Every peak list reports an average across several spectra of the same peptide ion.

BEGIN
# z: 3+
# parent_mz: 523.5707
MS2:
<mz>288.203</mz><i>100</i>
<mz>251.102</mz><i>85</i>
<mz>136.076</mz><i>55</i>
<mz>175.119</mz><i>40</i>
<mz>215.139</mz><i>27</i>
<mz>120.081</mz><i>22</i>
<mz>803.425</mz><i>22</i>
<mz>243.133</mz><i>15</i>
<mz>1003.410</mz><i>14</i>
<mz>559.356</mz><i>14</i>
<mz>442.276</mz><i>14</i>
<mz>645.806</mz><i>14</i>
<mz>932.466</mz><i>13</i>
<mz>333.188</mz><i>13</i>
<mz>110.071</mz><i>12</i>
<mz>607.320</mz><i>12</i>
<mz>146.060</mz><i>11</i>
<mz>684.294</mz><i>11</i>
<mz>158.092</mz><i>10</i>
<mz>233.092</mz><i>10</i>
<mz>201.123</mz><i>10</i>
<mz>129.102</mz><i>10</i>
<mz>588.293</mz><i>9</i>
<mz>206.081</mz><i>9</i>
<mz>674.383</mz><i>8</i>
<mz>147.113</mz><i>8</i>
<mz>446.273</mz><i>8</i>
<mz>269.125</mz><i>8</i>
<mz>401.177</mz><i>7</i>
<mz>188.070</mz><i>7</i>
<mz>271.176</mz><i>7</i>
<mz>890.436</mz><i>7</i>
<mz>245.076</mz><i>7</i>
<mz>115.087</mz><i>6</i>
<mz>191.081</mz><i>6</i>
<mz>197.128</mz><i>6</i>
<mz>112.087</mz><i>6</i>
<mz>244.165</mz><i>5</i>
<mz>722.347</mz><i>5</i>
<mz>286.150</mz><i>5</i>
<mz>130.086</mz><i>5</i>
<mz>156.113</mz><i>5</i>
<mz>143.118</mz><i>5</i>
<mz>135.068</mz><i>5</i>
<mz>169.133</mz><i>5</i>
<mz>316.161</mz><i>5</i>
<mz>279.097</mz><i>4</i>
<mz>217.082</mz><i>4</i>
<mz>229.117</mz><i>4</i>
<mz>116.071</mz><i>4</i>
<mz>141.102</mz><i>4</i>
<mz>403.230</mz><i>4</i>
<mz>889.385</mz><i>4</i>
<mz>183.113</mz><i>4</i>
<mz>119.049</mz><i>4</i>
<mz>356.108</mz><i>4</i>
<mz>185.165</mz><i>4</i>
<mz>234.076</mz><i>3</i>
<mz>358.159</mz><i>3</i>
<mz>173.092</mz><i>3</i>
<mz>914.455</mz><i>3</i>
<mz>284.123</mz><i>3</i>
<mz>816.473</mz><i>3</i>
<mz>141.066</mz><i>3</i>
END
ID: DYDERPAN(deam)GFDIR
Assignment confidence: high, 99%
Not ruled out: none
PTMs: deamidation on N8 | Calculated monoisotopic mass: 1567.6903 Da | Cleavages seen: 8 of 12 | Residues the ladder does not order: D1-Y2, E4-R5, P6-A7, G9-F10
Fragment assignments:
m/z 112.087: R-17 immonium
m/z 120.081: F immonium
m/z 136.076: Y immonium
m/z 158.092: y1-17
m/z 175.119: y1
m/z 201.123: internal DI-28
m/z 217.082: internal DE-28
m/z 229.117: internal DI
m/z 245.076: internal DE
m/z 251.102: a2
m/z 271.176: y2-17
m/z 279.097: b2
m/z 284.123: internal PAN(deam)
m/z 286.150: internal ER
m/z 288.203: y2
m/z 401.177: internal DER
m/z 403.230: y3
m/z 588.293: y10^2+
m/z 607.320: y5
m/z 645.806: y11^2+
m/z 722.347: y6
m/z 890.436: y8

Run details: Species of origin: Escherichia coli. Frag. method: HCD.